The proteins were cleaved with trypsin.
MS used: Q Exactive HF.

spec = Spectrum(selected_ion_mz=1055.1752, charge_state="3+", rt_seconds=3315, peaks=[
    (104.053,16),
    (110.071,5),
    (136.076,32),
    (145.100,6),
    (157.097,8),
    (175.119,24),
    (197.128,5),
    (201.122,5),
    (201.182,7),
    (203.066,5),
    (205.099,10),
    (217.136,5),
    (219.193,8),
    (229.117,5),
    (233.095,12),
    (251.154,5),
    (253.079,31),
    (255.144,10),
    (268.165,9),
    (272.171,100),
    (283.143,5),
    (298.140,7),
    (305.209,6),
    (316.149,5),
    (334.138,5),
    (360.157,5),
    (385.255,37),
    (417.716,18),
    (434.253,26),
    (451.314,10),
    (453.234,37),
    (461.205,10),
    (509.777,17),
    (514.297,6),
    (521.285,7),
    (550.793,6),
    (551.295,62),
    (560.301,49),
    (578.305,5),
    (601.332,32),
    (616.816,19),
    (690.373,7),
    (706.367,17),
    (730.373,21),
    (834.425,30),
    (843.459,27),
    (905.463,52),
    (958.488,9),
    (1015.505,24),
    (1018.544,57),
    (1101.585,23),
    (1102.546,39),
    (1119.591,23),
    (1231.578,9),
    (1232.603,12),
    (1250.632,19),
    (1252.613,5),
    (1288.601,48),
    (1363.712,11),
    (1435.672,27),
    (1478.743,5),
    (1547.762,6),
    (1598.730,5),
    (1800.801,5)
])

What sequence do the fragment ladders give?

A precursor at m/z 1055.1752 with charge 3+ means a neutral mass of 3162.504 Da.

y ladder, starting at 19.018 for water plus a proton, read from the C-terminus:
y1 175.119: +156.101 = R
y2 272.171: +97.052 = P
y3 385.255: +113.084 = L/I
y4 514.297: +129.042 = E
y5 601.332: +87.035 = S
y6 730.373: +129.041 = E
y7 843.459: +113.086 = L/I
y8 958.488: +115.029 = D
y9 1015.505: +57.017 = G
y10 1102.546: +87.041 = S
y11 1231.578: +129.032 = E
y12 1288.601: +57.023 = G
y13 1435.672: +147.071 = F
y14 1598.730: +163.058 = Y
y16 1800.801: +202.071 = a gap that fits A + M, or D + S (order open)
Subtracting the last y ion from MH+: 1362.71 = residues not identified by this step

b ladder, starting at 1.007 for a proton, read from the N-terminus:
b1 434.253: +433.246 = E with the terminal +304.21
b2 521.285: +87.032 = S
b3 578.305: +57.020 = G
b4 706.367: +128.062 = Q
b5 834.425: +128.058 = Q
b6 905.463: +71.038 = A
b7 1018.544: +113.081 = L/I
b8 1119.591: +101.047 = T
b9 1250.632: +131.041 = M
b10 1363.712: +113.080 = L/I
b11 1478.743: +115.031 = D

Given the precursor mass, the b ion at 1478.743 and the y ion at 1598.730 break bonds that are 87.05 apart: S

(+304.21)-ESGQQAITMIDSYFGESGDIESEIPR, calculated mass 3162.497 Da, is the peptide that was matched. The steps do not tell L from I, so the letters chosen there are not shown by the ladders.

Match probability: 99%
Explained peaks:
104.053 → immonium M
136.076 → immonium Y
175.119 → y1
201.122 → int. ID-CO
203.066 → int. DS
205.099 → int. TM-CO
229.117 → int. ID
233.095 → int. TM
255.144 → y2-NH3
272.171 → y2
298.140 → int. IDS-H2O
316.149 → int. IDS
334.138 → int. FGE
360.157 → int. MID
385.255 → y3
434.253 → b1
461.205 → int. TMID
514.297 → y4
521.285 → b2
560.301 → b3-H2O
578.305 → b3
601.332 → y5
706.367 → b4
730.373 → y6
834.425 → b5
843.459 → y7
905.463 → b6
958.488 → y8
1015.505 → y9
1018.544 → b7
1101.585 → b8-H2O
1102.546 → y10
1119.591 → b8
1231.578 → y11
1250.632 → b9
1288.601 → y12
1363.712 → b10
1435.672 → y13
1478.743 → b11
1547.762 → b12-H2O
1598.730 → y14
1800.801 → y16